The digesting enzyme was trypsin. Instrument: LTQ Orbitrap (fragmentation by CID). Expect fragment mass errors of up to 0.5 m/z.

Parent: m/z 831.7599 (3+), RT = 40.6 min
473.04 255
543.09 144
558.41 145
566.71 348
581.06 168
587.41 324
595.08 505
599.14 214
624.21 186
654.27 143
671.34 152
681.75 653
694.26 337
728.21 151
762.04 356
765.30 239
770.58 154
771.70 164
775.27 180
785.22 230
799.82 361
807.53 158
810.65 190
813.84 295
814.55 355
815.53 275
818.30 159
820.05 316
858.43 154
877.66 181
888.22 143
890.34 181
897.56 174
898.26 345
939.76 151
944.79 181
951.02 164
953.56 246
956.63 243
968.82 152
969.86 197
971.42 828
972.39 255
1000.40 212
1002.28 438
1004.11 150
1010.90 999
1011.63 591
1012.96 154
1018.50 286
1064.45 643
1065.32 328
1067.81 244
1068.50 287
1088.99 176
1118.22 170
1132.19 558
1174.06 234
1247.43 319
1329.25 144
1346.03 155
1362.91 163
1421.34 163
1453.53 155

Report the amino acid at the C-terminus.
Lysine [K].

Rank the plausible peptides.
1. IRGSEIAMIFQDPM[+15.9949]TSLNPTQK, almost certain, 99%

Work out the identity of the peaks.
b18++ 1010.90
b9 971.42
b12++ 681.75
y10 1132.19
y13++ 762.04
y10++ 566.71
y5 587.41
y11 1247.43
y4 473.04
b9 isotope 972.39
b21++ 1174.06
y11++ or b11++ 624.21
b17-H2O++ 944.79
b16++ 897.56
y14++ 818.30
b8 858.43
b5 543.09
y8 888.22

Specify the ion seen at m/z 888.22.
The peak at m/z 888.22 is y8: the last 8 residues (TSLNPTQK), charge 1+.

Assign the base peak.
m/z 1010.90 is assigned as b18++, that is, the first 18 residues (IRGSEIAMIFQDPMTSLN), charge 2+.

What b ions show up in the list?
b5, b8, b9, b12, b16, b18 and b21.

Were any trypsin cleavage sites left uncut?
Yes, 1; the enzyme did not cut after R2.